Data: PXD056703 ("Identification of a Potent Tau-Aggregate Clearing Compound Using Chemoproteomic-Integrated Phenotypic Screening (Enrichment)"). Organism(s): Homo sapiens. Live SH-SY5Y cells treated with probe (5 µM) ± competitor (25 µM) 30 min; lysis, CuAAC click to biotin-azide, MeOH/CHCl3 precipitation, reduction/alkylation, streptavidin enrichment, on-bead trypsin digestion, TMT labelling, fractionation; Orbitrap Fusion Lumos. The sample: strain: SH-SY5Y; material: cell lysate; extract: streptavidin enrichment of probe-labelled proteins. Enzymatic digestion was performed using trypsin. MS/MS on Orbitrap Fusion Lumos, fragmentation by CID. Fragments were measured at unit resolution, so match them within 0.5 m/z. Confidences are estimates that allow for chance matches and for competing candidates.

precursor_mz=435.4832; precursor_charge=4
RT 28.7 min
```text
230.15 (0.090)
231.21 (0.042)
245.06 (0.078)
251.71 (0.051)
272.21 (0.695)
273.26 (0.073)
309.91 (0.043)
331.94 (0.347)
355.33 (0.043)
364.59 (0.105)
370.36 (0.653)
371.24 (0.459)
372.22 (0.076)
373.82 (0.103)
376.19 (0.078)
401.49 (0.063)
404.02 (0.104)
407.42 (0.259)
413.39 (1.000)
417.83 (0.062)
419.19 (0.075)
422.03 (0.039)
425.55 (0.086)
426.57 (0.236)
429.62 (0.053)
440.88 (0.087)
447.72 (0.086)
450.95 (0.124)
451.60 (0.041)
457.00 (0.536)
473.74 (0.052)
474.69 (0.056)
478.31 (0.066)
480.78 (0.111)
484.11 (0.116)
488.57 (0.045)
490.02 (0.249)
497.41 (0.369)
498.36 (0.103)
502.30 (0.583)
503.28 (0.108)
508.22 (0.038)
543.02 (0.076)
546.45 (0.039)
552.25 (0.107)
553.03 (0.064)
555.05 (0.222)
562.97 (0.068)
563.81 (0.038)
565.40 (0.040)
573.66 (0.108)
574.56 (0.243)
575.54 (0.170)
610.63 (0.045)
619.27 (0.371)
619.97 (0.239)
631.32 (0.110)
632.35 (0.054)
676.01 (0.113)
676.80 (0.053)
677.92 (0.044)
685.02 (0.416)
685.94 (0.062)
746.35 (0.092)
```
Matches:
  LGHAEQK(tmt)DEMVPR - 0.99
Elemental formula: C71[13C]4H124N21[15N]O23S | Calculated monoisotopic mass: 1737.9035 Da | Intensity explained: 57% | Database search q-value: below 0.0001 | Taxon: Homo sapiens | Observed mass: 1737.904 Da
Annotated peaks: 272.21 [y2] | 331.94 [b7 3+] | 370.36 [b8 3+] | 373.82 [y6 2+] | 413.39 [b9 3+] | 457.00 [b10 3+] | 497.41 [b7 2+] | 502.30 [y4] | 503.28 [y4 M+1] | 508.22 [b5] | 552.25 [y7 2+] | 555.05 [b8 2+] | 619.27 [b9 2+] | 631.32 [y5] | 632.35 [y5 M+1] | 676.01 [b10-H2O 2+] | 685.02 [b10 2+] | 746.35 [y6]